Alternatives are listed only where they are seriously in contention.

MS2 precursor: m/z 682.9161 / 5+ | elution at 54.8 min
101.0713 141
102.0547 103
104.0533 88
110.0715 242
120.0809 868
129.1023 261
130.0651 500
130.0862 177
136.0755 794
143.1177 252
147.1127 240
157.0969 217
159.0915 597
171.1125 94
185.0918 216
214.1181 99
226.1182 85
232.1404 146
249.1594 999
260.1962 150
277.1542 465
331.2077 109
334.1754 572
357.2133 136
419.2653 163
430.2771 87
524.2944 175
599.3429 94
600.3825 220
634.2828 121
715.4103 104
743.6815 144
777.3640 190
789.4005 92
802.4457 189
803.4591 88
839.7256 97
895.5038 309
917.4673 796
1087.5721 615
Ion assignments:
y1 147.1127
y2 260.1962
y19^3 743.6815
y20^3 777.3640
b2 185.0918
b6 634.2828
y1-H2O 129.1023
y1-NH3 130.0862
a2 157.0969
immonium Q 101.0713
immonium E 102.0547
immonium H 110.0715
immonium F 120.0809
immonium W 159.0915
Assignment: SPSSFQFNWTEEDTDRTC[Carbamidomethyl]FHGHSLQGVLK, 60%; or another sequence or form, 40%
Precursor neutral mass: 3409.544 Da

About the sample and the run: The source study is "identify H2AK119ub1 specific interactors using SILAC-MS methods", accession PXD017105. Source organism: Homo sapiens. Sample details: strain: HEK293T; material: nuclear extract pull-down; extract: mononucleosome pull-down, in-gel digest; bait: H2AK119ub1 mononucleosome and unmodified H2A mononucleosome mixed. The digesting enzyme was trypsin. Acquisition: HCD on Q Exactive.